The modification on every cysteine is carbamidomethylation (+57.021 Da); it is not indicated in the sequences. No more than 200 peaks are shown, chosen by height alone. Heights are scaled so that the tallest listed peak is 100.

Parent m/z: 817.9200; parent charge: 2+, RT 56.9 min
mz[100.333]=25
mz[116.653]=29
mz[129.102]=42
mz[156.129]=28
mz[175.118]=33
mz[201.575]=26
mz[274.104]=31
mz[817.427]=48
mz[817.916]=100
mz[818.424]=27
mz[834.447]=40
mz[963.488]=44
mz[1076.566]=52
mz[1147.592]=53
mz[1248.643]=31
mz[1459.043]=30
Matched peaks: 175.118 y1, 834.447 y8, 963.488 y9, 1076.566 y10, 1147.592 y11, 1248.643 y12, 274.104 b3, 817.916 p++, 818.424 p++ iso1
Best hit: SGELTALEFSASPGLR
Confidence in the match: 90%
Molecular formula: C71H115N19O25; Monoisotopic mass: 1633.8312 Da; Error: -3.5 ppm; Bond coverage: 7 of 15; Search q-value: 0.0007; Species: Homo sapiens; Measured neutral mass: 1633.825 Da; Residues the ladder does not order: S1-E3, F9-L15

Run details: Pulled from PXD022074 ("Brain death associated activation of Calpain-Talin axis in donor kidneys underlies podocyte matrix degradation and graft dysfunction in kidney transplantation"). The analysed material came from Homo sapiens. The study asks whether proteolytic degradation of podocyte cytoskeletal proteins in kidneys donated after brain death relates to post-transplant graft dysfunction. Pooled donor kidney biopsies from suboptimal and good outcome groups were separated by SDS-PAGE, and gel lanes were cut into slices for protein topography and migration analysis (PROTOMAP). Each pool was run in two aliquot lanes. Experimental condition: run type: fraction series; material: kidney cortex biopsy, pooled; fraction: gel slice 05. Proteolysis: trypsin. Acquisition was done on Q Exactive HF.